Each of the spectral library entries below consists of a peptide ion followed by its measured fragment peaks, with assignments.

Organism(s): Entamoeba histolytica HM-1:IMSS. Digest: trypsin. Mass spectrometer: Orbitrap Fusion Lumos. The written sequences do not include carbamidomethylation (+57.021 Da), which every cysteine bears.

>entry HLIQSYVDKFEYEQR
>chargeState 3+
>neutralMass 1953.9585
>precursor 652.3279
        MZ  intensity annotation
--------------------------------
   175.119         29         y1
   178.134          9
   199.181         10
   201.123          7
   207.113          5
   209.092          6
   216.098          6    int(QS)
   223.108          6 int(SY-CO)
   223.155         80         a2
   226.119         28
   242.150         13    int(IQ)
   244.129         20    int(DK)
   244.213         25
   249.123          6 int(FE-CO)
   251.103          5    int(SY)
   251.150         80         b2
   277.118          6    int(FE)
   286.151          6     y2-NH3
   300.203          8
   303.178         34         y2
   346.224         19     b3-H2O
   364.234         17         b3
   385.036         71
   387.035         18
   402.095          6
   413.030          5
   432.220         10         y3
   473.283         22
   476.283          6
   484.068         22
   486.065          7
   492.293         16         b4
   500.248         13       y7²⁺
   555.105          5
   557.760          7       y8²⁺
   561.314         18     b5-H2O
   579.325         26         b5
   586.367         22
   595.283         44         y4
   706.313          8     y5-H2O
   714.395          7         a6
   724.319         54         y5
   732.340         11      y11²⁺
   742.388         24         b6
   749.430         27
   787.369          7  y12-H2O²⁺
   787.863         18  y12-NH3²⁺
   796.373          9      y12²⁺
   813.471          5
   820.468         40
   841.458         15         b7
   844.408          5  y13-NH3²⁺
   852.914         27      y13²⁺
   871.393        100         y6
   891.505         38
   900.455          5  y14-H2O²⁺
   909.457         13      y14²⁺
   956.482         21         b8
   999.487         28         y7
  1036.515          6
  1114.515         53         y8
  1213.585         22         y9
  1376.647          8        y10
  1463.679         20        y11
Probability: 0.99

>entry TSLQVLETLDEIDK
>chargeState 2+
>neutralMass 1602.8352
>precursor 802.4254
        MZ  intensity annotation
--------------------------------
   161.092         11         a2
   171.076          6     b2-H2O
   173.128          6 int(SL-CO)
   175.119          5
   183.113          5 int(SL-H2O)
   189.087         24         b2
   200.139          9 int(QV-CO)
   201.124         10    int(SL)
   215.139          5    int(TL)
   225.123          4 int(LE-H2O)
   228.135         10    int(QV)
   229.118          5    int(LD)
   242.150         39    int(LQ)
   243.134          7    int(LE)
   244.166         11
   244.213         20
   245.077          6    int(DE)
   262.140         16         y2
   284.161         42     b3-H2O
   288.203         15
   300.204          4
   302.171          9         b3
   311.172          5 int(SLQ-H2O)
   319.198         17
   324.191          4 int(VLE-H2O)
   329.182         11   int(SLQ)
   341.219         11   int(LQV)
   342.202          4   int(VLE)
   358.161          5   int(LDE)
   375.224         13         y3
   412.219          6     b4-H2O
   413.201          4     b4-NH3
   430.230         30         b4
   441.199          5
   459.210          6  int(ETLD)
   484.275          4
   486.256          4     y4-H2O
   494.260          4
   501.303          5         a5
   504.267         18         y4
   511.287          8     b5-H2O
   529.300         13         b5
   554.282          5
   572.294          5
   588.250          5
   619.293         21         y5
   631.202          5
   642.839         11  y11-H2O²⁺
   683.326          6
   701.334          8
   732.378         15         y6
   800.400          5
   832.427          6
   833.425         39         y7
   944.457         13     y8-H2O
   962.467         47         y8
  1057.542          5     y9-H2O
  1060.467          8
  1075.551        100         y9
  1156.604          4    y10-H2O
  1174.620         61        y10
  1285.654         19    y11-NH3
  1302.678         19        y11
  1415.765          5        y12
Probability: 0.99

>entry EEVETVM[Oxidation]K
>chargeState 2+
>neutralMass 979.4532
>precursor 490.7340
        MZ  intensity annotation
--------------------------------
   110.072         17
   115.090          7
   129.066         10
   129.102         40     y1-H2O
   130.049          8
   130.086         18     y1-NH3
   147.113         37         y1
   167.056         10
   167.081         14
   173.128         10 int(TV-CO)
   175.119          7
   183.113         14 int(TV-H2O)
   195.076         35
   201.123         28    int(TV)
   211.683          7
   212.140         11
   213.087         38
   216.992          9
   229.119         27    int(EV)
   230.150         27   y2-CH4SO
   231.098         53         a2
   241.082         53     b2-H2O
   244.213         12
   259.093         43         b2
   271.153         11
   294.148        100         y2
   305.748          8
   312.156         32       y5²⁺
   329.218         12   y3-CH4SO
   330.168          9         a3
   340.150         24     b3-H2O
   355.951          7
   391.204          9
   393.217         33         y3
   401.984         19
   418.996         14
   419.996         56
   420.993         40
   426.273         16
   430.267         27   y4-CH4SO
   449.821          8
   494.265         76         y4
   541.297         35
   552.228          8
   559.308         49   y5-CH4SO
   605.298         41     y5-H2O
   623.307         77         y5
   641.380          8
   658.375         51   y6-CH4SO
   659.386         10
   722.374         30         y6
Probability: 0.99

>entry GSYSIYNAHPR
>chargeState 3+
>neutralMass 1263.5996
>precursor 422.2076
        MZ  intensity annotation
--------------------------------
   136.076         23      imm Y
   145.061          2         b2
   147.113          1
   173.128          8
   175.119          5         y1
   199.180         39
   201.124          2
   217.082          1
   223.108          3
   227.176          6
   244.213          3
   249.160          1
   272.172          4         y2
   300.203          2
   331.125          2
   379.190          2       y6²⁺
   385.219          2
   402.247          4
   409.231          2         y3
   479.249          2       y8²⁺
   480.267          3         y4
   531.288          4
   594.310          6         y5
   600.309          1
   601.291          2
   618.320        100
   713.396          2
   731.403         20
   740.347          1     y6-NH3
   757.372         10         y6
Probability: 0.99

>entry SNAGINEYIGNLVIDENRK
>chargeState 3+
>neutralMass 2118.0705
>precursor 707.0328
        MZ  intensity annotation
--------------------------------
   157.061          4
   174.087          3         a2
   185.056          4     b2-NH3
   185.165          6 int(LV-CO)
   186.087          2    int(NA)
   187.144          5
   200.139          2 int(IN-CO)
   201.123          2
   202.082         26         b2
   213.160          5    int(LV)
   215.139          2
   216.098          2 int(NE-CO)
   226.083          2 int(NE-H2O)
   228.135          3    int(IN)
   237.124         19
   240.098          3
   244.093          8    int(NE)
   244.213          5
   249.160          2
   265.118          7 int(EY-CO)
   273.120          5         b3
   279.134        100
   285.120          4
   285.155          3   int(GIN)
   293.113          2    int(EY)
   313.114          9     b4-NH3
   330.141          6         b4
   389.240          2
   407.156          8   int(NEY)
   415.231          2
   417.257          3         y3
   544.271          2
   546.300          7         y4
   579.316          3      y10²⁺
   606.233          2
   616.367          3
   624.242          3
   635.859          3      y11²⁺
   652.275          2
   661.326          8         y5
   717.392          5      y12²⁺
   729.451          3
   765.361          2
   774.410         16         y6
   781.911          3      y13²⁺
   807.305          2
   825.318          2
   836.398          3
   838.934          6      y14²⁺
   873.479         11         y7
   892.515          6
   923.984          3      y16²⁺
   959.508          3      y17²⁺
   986.563          4         y8
  1019.460          5
  1020.575          2
  1037.472          4
  1100.614          3         y9
  1140.607          3    y10-NH3
  1149.614          5
  1157.627         19        y10
  1199.559          3
  1270.711          8        y11
  1433.775          4        y12
Probability: 0.99

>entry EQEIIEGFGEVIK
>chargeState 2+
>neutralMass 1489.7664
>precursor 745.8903
        MZ  intensity annotation
--------------------------------
   159.092          5
   173.128          7
   175.119         21
   187.071          7    int(EG)
   195.077          5
   197.128          9
   199.180          8
   200.139          6
   201.123          8 int(EV-CO)
   212.103         16
   215.139         15 int(EI-CO)
   223.071          8
   229.118          5    int(EV)
   240.098        100     b2-H2O
   241.082         16     b2-NH3
   243.109          7
   243.134         12    int(EI)
   244.213         52
   258.108         31         b2
   260.197         16         y2
   286.140          9   int(GEV)
   290.146         34
   300.203         14
   334.140          6   int(EGF)
   341.146          9
   352.114         20
   359.265         11         y3
   369.141         85     b3-H2O
   387.151         34         b3
   391.160          6  int(EGFG)
   392.197          6
   399.233          6
   419.193          5
   436.219          5
   453.210         20
   454.232         14
   482.225         19     b4-H2O
   490.231          7
   500.235          7         b4
   502.195          9
   520.204          7
   545.329         16         y5
   548.311          5
   601.261          5
   604.205          5
   619.272          8
   633.287          5
   689.811          6
   692.398          9         y6
   704.361          5
   732.356         10
   749.419         51         y7
   774.418          5
   797.463         19
   845.442          5
   859.509          6
   860.443         11     y8-H2O
   878.461         67         y8
   887.502         10
   930.545         10
   956.526          5
   991.545         77         y9
  1104.629         24        y10
  1233.673         24        y11
Probability: 0.99